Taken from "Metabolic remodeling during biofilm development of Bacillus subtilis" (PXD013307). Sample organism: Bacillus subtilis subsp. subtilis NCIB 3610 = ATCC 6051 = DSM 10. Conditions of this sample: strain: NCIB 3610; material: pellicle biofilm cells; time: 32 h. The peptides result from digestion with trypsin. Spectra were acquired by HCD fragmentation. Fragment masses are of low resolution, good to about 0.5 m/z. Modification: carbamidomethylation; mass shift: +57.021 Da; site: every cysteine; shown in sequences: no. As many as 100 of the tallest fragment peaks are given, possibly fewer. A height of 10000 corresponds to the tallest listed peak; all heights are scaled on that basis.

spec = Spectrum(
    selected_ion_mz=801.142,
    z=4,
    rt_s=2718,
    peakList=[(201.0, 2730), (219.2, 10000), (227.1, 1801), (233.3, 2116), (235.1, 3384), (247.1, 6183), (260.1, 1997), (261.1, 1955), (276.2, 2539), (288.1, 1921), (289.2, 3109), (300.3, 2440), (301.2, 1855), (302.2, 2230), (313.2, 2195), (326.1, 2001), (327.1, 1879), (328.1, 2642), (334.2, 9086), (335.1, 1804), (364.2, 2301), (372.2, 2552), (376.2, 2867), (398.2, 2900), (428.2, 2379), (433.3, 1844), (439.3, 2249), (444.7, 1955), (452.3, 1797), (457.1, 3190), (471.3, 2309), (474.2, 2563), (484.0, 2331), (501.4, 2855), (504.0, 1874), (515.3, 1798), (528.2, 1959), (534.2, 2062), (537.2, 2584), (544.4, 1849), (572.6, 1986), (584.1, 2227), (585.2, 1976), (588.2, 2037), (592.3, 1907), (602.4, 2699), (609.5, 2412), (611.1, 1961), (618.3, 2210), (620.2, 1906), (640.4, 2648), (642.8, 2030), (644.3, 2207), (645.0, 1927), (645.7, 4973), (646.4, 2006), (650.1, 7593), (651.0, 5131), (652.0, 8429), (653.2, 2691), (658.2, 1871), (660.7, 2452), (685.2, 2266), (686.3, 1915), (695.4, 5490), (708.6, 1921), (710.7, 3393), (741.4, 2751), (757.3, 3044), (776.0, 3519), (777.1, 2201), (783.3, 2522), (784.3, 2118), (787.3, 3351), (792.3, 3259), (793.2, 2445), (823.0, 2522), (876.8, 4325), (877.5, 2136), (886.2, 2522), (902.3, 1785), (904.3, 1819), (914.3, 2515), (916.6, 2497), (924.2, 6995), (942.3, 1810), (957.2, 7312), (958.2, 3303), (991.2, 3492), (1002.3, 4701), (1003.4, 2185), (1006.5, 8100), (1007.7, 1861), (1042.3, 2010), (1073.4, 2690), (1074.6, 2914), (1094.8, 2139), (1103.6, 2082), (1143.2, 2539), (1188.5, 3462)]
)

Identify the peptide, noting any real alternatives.
SVFVLDENGKVVYAEYVSEATNHPNYEK, probability 99%

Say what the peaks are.
276.2 y(2); 334.2 b(3); 433.3 b(4); 439.3 y(3); 650.1 y(5); 787.3 y(6); 876.8 y(15)++; 904.3 b(8); 957.2 b(17)++; 1002.3 y(8); 1003.4 y(8) isotope; 1073.4 y(9); 1188.5 b(11)

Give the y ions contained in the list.
y2, y3, y5, y6, y8, y9 and y15.

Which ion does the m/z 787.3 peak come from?
m/z 787.3: y(6), the last 6 residues (HPNYEK), charge 1+.

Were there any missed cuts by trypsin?
1, located after K10.